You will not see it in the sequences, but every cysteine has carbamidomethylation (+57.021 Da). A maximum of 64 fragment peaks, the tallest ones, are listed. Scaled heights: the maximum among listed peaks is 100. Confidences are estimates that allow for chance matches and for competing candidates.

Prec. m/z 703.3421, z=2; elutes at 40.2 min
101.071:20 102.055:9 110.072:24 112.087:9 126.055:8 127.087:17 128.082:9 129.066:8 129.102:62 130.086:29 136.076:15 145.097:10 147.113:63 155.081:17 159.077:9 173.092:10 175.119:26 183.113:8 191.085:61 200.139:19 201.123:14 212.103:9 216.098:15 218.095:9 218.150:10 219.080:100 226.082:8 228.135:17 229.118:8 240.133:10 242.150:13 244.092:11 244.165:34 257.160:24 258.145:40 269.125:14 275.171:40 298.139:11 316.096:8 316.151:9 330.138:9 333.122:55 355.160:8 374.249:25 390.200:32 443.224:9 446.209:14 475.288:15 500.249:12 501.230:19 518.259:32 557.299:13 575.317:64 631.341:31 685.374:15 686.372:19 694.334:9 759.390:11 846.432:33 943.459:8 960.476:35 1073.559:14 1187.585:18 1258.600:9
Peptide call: M(ox)ANLNSQIQDQK, 0.99
Theoretical neutral mass: 1404.6667 Da
Share of listed intensity explained: 65%
Cleavages seen: 10 of 11
Source protein: Dynactin subunit 1 (dnc-1, E2JKZ0)
Residues: 627-638
Protein's organism: Caenorhabditis elegans
Precursor neutral mass: 1404.670 Da
Matched peaks:
mz,ion
101.071,immonium Q
129.102,y1-H2O+
130.086,y1-NH3+
147.113,y1+
155.081,b2-CH4SO+
191.085,a2+
200.139,internal NL-CO
216.098,internal SQ
219.080,b2+
228.135,internal NL
242.150,internal QI
244.092,internal QD
257.160,y2-H2O+
258.145,y2-NH3+
269.125,b3-CH4SO+
275.171,y2+
316.096,b3-NH3+
330.138,internal NSQ
333.122,b3+
390.200,y3+
443.224,internal LNSQ
446.209,b4+
500.249,y4-H2O+
501.230,y4-NH3+
518.259,y4+
631.341,y5+
694.334,prec-H2O++
759.390,y6+
846.432,y7+
943.459,y8-NH3+
960.476,y8+
1073.559,y9+

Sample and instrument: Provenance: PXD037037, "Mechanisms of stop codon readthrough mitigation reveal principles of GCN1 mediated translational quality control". Species listed for the study: Caenorhabditis elegans and Homo sapiens. Proteolysis: trypsin. Instrument: Q Exactive HF; fragmentation: HCD.